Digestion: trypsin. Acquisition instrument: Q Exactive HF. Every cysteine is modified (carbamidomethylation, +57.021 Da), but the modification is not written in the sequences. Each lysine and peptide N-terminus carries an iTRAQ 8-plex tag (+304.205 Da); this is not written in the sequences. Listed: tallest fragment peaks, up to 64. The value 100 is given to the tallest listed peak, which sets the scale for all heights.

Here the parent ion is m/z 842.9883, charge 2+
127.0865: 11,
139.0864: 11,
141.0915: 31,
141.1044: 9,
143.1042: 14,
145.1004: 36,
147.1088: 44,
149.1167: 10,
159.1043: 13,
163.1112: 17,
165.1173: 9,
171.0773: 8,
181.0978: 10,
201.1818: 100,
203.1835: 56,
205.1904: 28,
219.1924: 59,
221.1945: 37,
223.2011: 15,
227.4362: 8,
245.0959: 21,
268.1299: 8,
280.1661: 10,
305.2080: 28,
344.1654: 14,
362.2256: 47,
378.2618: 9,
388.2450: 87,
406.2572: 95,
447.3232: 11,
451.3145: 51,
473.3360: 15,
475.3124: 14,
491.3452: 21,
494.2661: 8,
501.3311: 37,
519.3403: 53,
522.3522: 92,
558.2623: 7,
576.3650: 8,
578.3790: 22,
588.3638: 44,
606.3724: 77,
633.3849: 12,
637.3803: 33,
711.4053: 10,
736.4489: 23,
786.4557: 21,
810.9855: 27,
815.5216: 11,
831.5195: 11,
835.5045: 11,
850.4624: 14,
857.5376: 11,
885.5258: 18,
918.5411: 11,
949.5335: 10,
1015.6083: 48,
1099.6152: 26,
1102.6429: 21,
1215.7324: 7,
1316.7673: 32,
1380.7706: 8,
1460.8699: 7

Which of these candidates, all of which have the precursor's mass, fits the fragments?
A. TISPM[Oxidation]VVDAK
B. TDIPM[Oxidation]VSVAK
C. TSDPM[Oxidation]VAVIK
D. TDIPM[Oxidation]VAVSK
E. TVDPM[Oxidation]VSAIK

A = TISPM[Oxidation]VVDAK. In terms of matched b and y ions, the counts are 10 for A, 3 for B, 2 for C, 2 for D and 2 for E.

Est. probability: 99%
Fragment assignments: 451.31 is y1; 522.35 is y2; 637.38 is y3; 736.45 is y4; 835.50 is y5; 406.26 is b1; 519.34 is b2; 606.37 is b3; 850.46 is b5; 949.53 is b6; 1015.61 is y7-CH4SO; 501.33 is b2-H2O; 588.36 is b3-H2O; 885.53 is b6-CH4SO; 378.26 is a1; 491.35 is a2; 578.38 is a3; 810.99 is precursor-CH4SO++; 305.21 is whole tag